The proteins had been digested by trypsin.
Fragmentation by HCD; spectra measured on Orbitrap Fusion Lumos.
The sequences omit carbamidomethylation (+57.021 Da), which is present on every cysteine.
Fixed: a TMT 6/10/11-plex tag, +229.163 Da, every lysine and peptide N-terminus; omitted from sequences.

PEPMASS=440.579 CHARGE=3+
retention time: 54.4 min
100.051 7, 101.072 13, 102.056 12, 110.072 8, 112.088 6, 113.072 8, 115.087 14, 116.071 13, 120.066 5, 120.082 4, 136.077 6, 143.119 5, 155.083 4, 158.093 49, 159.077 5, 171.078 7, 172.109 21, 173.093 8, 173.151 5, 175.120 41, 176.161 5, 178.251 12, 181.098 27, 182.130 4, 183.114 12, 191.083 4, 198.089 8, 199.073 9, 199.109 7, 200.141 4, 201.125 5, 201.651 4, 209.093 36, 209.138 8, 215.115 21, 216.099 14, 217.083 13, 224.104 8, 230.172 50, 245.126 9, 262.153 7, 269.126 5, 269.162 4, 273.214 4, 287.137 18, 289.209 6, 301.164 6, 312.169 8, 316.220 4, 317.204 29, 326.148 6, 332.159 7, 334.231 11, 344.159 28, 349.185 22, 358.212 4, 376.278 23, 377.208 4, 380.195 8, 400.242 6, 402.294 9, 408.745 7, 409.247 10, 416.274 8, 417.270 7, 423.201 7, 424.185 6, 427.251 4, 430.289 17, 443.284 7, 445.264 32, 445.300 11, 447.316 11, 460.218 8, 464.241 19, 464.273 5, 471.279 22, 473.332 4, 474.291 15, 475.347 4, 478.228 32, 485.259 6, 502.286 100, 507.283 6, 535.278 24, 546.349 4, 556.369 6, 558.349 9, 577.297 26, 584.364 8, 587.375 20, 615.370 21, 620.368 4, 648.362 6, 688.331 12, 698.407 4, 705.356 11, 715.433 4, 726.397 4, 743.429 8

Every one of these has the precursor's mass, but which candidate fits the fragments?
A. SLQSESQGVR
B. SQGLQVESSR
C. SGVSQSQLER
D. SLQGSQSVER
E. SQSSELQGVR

B, which is SQGLQVESSR. Counting the matched b and y ions gives 4 for A, 11 for B, 2 for C, 6 for D and 3 for E.

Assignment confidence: 99%
Assignments: Imm-Q (101.072), Imm-E (102.056), Imm-R-NH3 (112.088), y1-NH3 (158.093), y1 (175.120), cleaved tag (230.172), y2-NH3 (245.126), y2 (262.153), a1 (289.209), b1 (317.204), y3-NH3 (332.159), y3 (349.185), a2 (417.270), b2-H2O (427.251), b2 (445.264), y4-H2O (460.218), a3 (474.291), y4 (478.228), b3-NH3 (485.259), b3 (502.286), y5 (577.297), a4 (587.375), b4 (615.370), y6-NH3 (688.331), y6 (705.356), a5 (715.433), b5-NH3 (726.397), b5 (743.429)